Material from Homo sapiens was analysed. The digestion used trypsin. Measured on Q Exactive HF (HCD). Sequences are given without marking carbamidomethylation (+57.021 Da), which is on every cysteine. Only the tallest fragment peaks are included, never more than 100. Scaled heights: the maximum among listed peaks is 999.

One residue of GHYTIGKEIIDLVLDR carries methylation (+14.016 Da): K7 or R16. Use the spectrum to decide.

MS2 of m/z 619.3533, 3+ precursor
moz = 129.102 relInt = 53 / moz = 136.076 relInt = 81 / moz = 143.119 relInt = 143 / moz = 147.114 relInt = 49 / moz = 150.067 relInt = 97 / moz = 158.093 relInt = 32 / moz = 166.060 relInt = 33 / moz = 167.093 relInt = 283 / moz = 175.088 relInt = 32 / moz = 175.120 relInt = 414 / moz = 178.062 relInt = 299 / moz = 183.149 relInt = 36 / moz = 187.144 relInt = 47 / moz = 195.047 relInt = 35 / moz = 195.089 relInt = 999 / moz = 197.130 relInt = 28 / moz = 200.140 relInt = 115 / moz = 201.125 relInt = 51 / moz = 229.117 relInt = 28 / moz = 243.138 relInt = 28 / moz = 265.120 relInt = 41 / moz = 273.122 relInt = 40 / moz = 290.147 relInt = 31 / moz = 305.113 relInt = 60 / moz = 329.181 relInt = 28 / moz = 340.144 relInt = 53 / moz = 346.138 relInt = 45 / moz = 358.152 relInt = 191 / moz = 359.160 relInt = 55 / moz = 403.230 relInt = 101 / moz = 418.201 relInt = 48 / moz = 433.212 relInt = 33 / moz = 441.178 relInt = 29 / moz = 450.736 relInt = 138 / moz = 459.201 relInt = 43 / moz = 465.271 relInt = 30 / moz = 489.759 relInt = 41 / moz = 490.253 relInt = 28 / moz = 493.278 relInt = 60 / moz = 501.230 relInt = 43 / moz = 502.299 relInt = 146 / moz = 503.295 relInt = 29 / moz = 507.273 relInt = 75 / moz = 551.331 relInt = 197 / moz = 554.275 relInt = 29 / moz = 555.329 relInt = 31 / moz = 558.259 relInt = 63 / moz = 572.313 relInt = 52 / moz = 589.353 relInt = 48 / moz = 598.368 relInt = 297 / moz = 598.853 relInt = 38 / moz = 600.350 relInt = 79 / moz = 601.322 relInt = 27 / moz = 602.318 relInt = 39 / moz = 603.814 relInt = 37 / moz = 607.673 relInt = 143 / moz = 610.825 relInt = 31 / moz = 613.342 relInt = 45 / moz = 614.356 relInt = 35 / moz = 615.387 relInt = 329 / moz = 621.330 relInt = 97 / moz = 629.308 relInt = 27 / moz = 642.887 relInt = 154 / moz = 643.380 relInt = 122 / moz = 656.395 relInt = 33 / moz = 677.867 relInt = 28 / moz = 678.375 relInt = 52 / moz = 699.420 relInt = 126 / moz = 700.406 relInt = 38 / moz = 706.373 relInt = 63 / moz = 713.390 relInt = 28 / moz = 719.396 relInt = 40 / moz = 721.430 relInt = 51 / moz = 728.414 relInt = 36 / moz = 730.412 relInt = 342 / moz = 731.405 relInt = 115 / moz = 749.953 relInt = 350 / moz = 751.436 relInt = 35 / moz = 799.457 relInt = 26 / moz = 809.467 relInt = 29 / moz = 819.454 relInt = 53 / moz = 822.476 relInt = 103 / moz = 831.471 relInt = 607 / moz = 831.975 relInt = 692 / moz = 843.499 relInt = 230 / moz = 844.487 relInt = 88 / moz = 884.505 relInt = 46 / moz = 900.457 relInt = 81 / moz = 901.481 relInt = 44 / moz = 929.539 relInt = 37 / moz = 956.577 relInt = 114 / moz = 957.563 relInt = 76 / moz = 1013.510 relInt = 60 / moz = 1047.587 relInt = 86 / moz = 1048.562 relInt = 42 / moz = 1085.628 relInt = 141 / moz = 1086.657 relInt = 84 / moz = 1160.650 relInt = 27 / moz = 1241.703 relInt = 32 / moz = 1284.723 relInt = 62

The answer is K7, corresponding to GHYTIGK[+14.0157]EIIDLVLDR. y1 at 175.120, y5 at 615.387 and y6 at 730.412 can be matched with the modification on K7, but not with it on R16.

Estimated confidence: 0.90
Assigned peaks: 195.089 = b2, 831.975 = y14++ 13C, 831.471 = y14++, 175.120 = y1, 749.953 = y13++, 730.412 = y6, 615.387 = y5, 167.093 = a2, 843.499 = y7, 358.152 = b3, 642.887 = y11++, 502.299 = y4, 1085.628 = y9, 450.736 = b8++, 699.420 = y12++, 200.140 = int GK[+14.0157], 956.577 = y8, 822.476 = y14-H2O++, 403.230 = y3, 621.330 = b11++, 900.457 = b8, 136.076 = immonium Y, 507.273 = b9++, 340.144 = b3-H2O, 201.125 = int ID-CO, 613.342 = precursor-H2O+++, 459.201 = b4, 265.120 = int YT, 273.122 = y2-NH3, 158.093 = y1-NH3, 290.147 = y2, 554.275 = b5-H2O, 677.867 = b12++, 243.138 = y4-NH3++, 713.390 = y6-NH3, 329.181 = int GK[+14.0157]E, 229.117 = int ID, 629.308 = b6